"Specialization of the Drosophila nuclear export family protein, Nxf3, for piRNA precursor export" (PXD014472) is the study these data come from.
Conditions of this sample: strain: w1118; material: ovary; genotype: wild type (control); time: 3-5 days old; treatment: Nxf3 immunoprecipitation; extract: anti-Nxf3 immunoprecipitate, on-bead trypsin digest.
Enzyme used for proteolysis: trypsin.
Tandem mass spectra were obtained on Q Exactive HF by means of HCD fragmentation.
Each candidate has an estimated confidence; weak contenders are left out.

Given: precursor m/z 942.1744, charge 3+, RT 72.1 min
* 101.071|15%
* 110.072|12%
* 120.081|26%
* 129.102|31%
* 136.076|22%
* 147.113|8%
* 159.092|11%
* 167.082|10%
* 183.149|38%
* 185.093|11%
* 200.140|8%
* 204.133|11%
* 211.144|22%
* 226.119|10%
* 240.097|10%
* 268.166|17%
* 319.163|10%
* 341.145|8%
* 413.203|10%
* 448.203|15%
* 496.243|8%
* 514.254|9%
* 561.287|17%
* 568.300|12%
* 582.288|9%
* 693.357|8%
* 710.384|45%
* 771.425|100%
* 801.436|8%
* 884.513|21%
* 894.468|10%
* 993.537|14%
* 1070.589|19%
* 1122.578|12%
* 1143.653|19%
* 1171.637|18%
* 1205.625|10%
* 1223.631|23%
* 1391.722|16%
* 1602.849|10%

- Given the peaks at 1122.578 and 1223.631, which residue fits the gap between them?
  The gap equals 101.053 and corresponds to threonine (T), which has a residue mass of 101.048.

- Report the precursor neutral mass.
  From (m/z − 1.00728) × 3 we get 2823.501 Da.

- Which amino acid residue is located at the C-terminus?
  Lysine (K)

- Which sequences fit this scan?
  KPQDLQPSVETPIGYTWLPLLEDGK
Confidence: strong, 90%

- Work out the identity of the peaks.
  101.071 → imm(Q)
129.102 → y1-H2O
136.076 → imm(Y)
147.113 → y1
159.092 → imm(W)
167.082 → internal PS-H2O
183.149 → internal PI-CO
185.093 → internal PS
204.133 → y2
211.144 → internal PI
226.119 → b4-H2O^2
268.166 → internal PIG
319.163 → y3
341.145 → internal PQD
413.203 → internal PSVE
448.203 → y4
514.254 → internal PSVET
561.287 → y5
568.300 → internal PLLED
582.288 → internal PQDLQ
693.357 → b6-NH3
710.384 → b6
771.425 → y7
801.436 → y14^2
884.513 → y8
894.468 → b8
993.537 → b9
1070.589 → y9
1122.578 → b10
1171.637 → y10
1205.625 → b11-H2O
1223.631 → b11
1391.722 → y12

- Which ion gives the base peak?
  mz=771.425; ion=y7; description=the last 7 residues (PLLEDGK), charge 1+

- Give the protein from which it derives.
  LD20667p (Zir, Q9VPI9), residues 687 to 711.